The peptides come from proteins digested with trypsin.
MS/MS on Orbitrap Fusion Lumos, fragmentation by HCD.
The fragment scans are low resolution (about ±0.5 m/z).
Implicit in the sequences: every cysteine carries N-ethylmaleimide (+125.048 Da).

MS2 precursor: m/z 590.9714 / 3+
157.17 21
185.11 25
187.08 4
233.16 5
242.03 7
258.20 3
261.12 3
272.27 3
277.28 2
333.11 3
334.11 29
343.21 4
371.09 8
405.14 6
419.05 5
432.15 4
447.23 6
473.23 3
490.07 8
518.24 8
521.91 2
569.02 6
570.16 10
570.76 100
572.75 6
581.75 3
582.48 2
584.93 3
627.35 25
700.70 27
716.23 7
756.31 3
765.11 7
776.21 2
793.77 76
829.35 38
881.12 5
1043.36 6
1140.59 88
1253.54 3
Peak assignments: 333.11: y3 | 432.15: y4 | 569.02: y5 | 716.23: y6 | 1043.36: y8 | 1140.59: y9 | 570.76: y9 2+ | 1253.54: y10 | 627.35: y10 2+ | 700.70: y11 2+ | 793.77: y13 2+ | 829.35: y14 2+ | 185.11: b2 | 242.03: b3 | 371.09: b4 | 518.24: b5 | 756.31: y12-H2O 2+ | 490.07: a5 | 157.17: a2 or y1-H2O | 584.93: precursor-H2O 3+
Possible identities: {"IAGEFLPCVFHVSAR": "99%"}
Mods: only the fixed ones | Molecular formula: C82H123N21O21S | Theoretical neutral mass: 1769.8923 Da | Intensity explained: 81% | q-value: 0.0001 | Residues the ladder does not order: C8-V9, S13-R15